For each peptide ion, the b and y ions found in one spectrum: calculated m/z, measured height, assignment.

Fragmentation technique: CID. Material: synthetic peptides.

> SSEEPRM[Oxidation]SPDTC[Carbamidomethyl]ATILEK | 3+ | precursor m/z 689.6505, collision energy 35
276.155 : 21 "y2"
302.189 : 2 "y5²⁺"
304.114 : 31 "b3"
337.708 : 6 "y6²⁺"
389.239 : 50 "y3"
417.723 : 29 "y7²⁺"
433.157 : 105 "b4"
460.693 : 49 "b8²⁺"
468.247 : 67 "y8²⁺"
502.324 : 33 "y4"
509.219 : 13 "b9²⁺"
530.209 : 11 "b5"
566.732 : 75 "b10²⁺"
574.287 : 238 "y10²⁺"
603.371 : 107 "y5"
617.256 : 114 "b11²⁺"
617.803 : 114 "y11²⁺"
674.408 : 164 "y6"
697.272 : 4 "b12²⁺"
732.790 : 34 "b13²⁺"
769.371 : 17 "y13²⁺"
783.314 : 26 "b14²⁺"
817.897 : 1000 "y14²⁺"
833.346 : 28 "b7"
834.439 : 147 "y7"
839.856 : 31 "b15²⁺"
882.419 : 527 "y15²⁺"
920.378 : 108 "b8"
935.487 : 123 "y8"
946.940 : 451 "y16²⁺"
960.919 : 30 "b17²⁺"
1017.431 : 1 "b9"
1050.514 : 26 "y9"
1132.458 : 24 "b10"
1147.566 : 48 "y10"
1233.505 : 14 "b11"
1234.598 : 10 "y11"

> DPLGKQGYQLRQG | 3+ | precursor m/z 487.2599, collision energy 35
204.098 : 17 "y2"
213.087 : 73 "b2"
237.145 : 7 "y4²⁺"
256.147 : 6 "b5²⁺"
301.174 : 54 "y5²⁺"
320.177 : 13 "b6²⁺"
326.171 : 152 "b3"
348.687 : 14 "b7²⁺"
360.199 : 80 "y3"
383.193 : 52 "b4"
411.217 : 69 "y7²⁺"
430.219 : 307 "b8²⁺"
473.283 : 256 "y4"
494.248 : 23 "b9²⁺"
511.287 : 20 "b5"
539.294 : 67 "y9²⁺"
550.790 : 51 "b10²⁺"
567.804 : 1000 "y10²⁺"
601.342 : 174 "y5"
624.346 : 539 "y11²⁺"
628.841 : 43 "b11²⁺"
639.346 : 27 "b6"
692.870 : 33 "b12²⁺"
696.367 : 31 "b7"
764.405 : 12 "y6"
821.426 : 10 "y7"
859.431 : 70 "b8"
949.485 : 7 "y8"
987.489 : 3 "b9"

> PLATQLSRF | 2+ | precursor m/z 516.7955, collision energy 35
166.086 : 44 "y1"
211.144 : 381 "b2"
282.181 : 223 "b3"
322.187 : 97 "y2"
325.685 : 7 "y5²⁺"
376.208 : 17 "y6²⁺"
383.229 : 92 "b4"
409.219 : 279 "y3"
411.727 : 17 "y7²⁺"
434.256 : 526 "b8²⁺"
468.269 : 16 "y8²⁺"
511.287 : 7 "b5"
522.303 : 251 "y4"
624.372 : 98 "b6"
650.362 : 255 "y5"
711.404 : 30 "b7"
751.410 : 448 "y6"
822.447 : 1000 "y7"
867.505 : 18 "b8"
935.531 : 113 "y8"